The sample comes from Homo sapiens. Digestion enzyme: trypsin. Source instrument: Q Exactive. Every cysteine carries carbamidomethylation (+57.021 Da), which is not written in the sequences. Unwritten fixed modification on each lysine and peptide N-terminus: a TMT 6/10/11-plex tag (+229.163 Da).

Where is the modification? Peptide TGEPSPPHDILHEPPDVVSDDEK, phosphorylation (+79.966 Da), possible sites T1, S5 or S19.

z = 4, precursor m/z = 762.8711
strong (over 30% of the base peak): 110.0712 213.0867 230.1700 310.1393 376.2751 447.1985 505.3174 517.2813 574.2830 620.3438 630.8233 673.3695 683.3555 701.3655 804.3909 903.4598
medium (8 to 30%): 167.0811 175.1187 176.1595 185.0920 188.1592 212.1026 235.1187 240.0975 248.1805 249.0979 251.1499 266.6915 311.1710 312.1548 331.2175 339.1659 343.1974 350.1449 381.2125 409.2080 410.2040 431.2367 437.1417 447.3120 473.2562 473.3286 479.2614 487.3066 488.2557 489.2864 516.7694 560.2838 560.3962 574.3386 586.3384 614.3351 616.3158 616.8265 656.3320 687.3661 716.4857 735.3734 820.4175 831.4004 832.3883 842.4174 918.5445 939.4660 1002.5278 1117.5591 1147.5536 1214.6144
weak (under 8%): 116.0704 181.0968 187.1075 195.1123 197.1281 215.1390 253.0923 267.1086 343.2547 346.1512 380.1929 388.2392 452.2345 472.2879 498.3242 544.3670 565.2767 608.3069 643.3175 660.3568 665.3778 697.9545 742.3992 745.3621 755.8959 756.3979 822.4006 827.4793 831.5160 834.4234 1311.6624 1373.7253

The site that agrees with b9++ at 574.2830, b10++ at 630.8233 and b5 at 701.3655 is S19 and not S5. The fragment evidence, b3 at 517.2813, b9++ at 574.2830 and b5 at 701.3655, agrees with S19 but not with T1. The modification lies on S19, hence TGEPSPPHDILHEPPDVVS(+79.97)DDEK.

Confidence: 99%
Matched peaks: {"immonium H": 110.0712, "PS-H2O internal": 167.0811, "PS internal": 185.0920, "PP internal": 195.1123, "PD internal": 213.0867, "cleaved tag": 230.1700, "PH internal": 235.1187, "HE-H2O internal": 249.0979, "LH internal": 251.1499, "HD internal": 253.0923, "HE internal": 267.1086, "PPD internal": 310.1393, "PDV internal": 312.1548, "b1": 331.2175, "PHD internal": 350.1449, "y1": 376.2751, "LHE internal": 380.1929, "b2": 388.2392, "PPDV internal": 409.2080, "PPHD internal": 447.1985, "y6-H3PO4++": 452.2345, "HDIL internal": 479.2614, "y2-H2O": 487.3066, "a3": 489.2864, "y2": 505.3174, "b8++": 516.7694, "b3": 517.2813, "PPHDI internal": 560.2838, "b9-H2O++": 565.2767, "b9++": 574.2830, "a4": 586.3384, "b4": 614.3351, "y3": 620.3438, "b10++": 630.8233, "y10-H3PO4++": 656.3320, "a5": 673.3695, "b11++": 687.3661, "b5": 701.3655, "y4": 735.3734, "b12++": 755.8959, "b12++ iso1": 756.3979, "y5-H3PO4": 804.3909, "b13++": 820.4175, "y6-H3PO4": 903.4598, "y7-H3PO4": 1002.5278, "y8-H3PO4": 1117.5591, "b9": 1147.5536, "y9-H3PO4": 1214.6144, "y10-H3PO4": 1311.6624, "b11": 1373.7253}